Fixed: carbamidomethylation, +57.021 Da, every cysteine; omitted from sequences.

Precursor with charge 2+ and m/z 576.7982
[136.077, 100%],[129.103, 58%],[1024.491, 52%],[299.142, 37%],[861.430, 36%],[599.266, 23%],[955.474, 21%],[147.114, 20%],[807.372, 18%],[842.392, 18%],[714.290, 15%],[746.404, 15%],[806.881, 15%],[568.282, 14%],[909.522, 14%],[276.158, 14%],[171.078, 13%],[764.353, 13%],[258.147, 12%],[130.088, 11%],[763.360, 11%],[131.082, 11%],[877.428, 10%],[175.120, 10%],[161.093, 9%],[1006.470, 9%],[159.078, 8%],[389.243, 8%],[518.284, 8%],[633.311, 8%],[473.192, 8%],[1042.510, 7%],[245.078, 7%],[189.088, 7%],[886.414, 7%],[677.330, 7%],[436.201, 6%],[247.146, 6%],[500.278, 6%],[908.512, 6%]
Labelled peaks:
immonium Y	136.077
y1-H2O	129.103
y8	1024.491
y7	861.430
y1	147.114
y6	746.404
precursor-NH3++	568.282
y2	276.158
b6	764.353
y2-H2O	258.147
y1-NH3	130.088
b7	877.428
b8	1006.470
y3	389.243
y4	518.284
y5	633.311
int(DLDE)	473.192
int(DE)	245.078
y4-H2O	500.278
Suggested sequence: KYDLDEIEK - 99%
Theoretical neutral mass: 1151.5710 Da; Precursor error: +9.4 ppm; Cleavages seen: 8 of 8; Observed mass: 1151.582 Da; Stretches of unproven order: none

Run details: The peptides result from digestion with trypsin. The measurements used Orbitrap Fusion Lumos as the mass spectrometer and HCD for fragmentation.